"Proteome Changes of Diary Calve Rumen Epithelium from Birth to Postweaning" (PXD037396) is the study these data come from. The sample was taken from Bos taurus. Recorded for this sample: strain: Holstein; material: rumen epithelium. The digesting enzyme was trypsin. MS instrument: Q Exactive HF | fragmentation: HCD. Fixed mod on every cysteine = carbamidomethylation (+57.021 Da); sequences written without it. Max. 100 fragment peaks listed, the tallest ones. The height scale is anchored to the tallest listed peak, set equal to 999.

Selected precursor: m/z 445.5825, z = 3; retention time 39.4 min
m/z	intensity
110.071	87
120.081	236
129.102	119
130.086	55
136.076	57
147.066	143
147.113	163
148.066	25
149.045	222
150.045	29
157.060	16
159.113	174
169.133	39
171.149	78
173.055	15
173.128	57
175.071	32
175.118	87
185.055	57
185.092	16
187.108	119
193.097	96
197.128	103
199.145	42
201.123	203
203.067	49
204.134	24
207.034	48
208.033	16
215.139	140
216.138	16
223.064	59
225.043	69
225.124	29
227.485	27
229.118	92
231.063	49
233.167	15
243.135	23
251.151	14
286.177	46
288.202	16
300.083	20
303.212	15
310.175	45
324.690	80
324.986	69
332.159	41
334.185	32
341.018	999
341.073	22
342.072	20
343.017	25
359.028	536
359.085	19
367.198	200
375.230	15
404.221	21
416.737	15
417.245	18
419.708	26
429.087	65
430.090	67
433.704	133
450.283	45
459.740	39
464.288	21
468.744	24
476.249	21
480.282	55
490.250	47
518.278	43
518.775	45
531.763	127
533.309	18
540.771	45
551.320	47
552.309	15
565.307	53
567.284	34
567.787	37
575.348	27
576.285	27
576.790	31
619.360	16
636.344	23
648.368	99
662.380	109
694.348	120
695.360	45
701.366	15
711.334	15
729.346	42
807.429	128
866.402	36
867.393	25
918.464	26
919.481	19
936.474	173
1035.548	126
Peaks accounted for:
  175.118 y1+
  303.212 y2+
  450.283 y3+
  565.307 y4+
  694.348 y5+
  807.429 y6+
  404.221 y6++
  936.474 y7+
  468.744 y7++
  1035.548 y8+
  518.278 y8++
  201.123 b2+
  918.464 y7-H2O+
  459.740 y7-H2O++
  173.128 a2+
  120.081 imm F
  518.775 y8++ iso1
Candidates, best first:
- ISVVELEDFKR | secure
Molecular formula: C60H99N15O19
Calculated mass: 1333.7242 Da
Mass error: +1.1 ppm
Explained intensity: 20%
Cleavages seen: 9 of 10
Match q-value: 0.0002
Taxon: Bos taurus
Residues the ladder does not order: I1-S2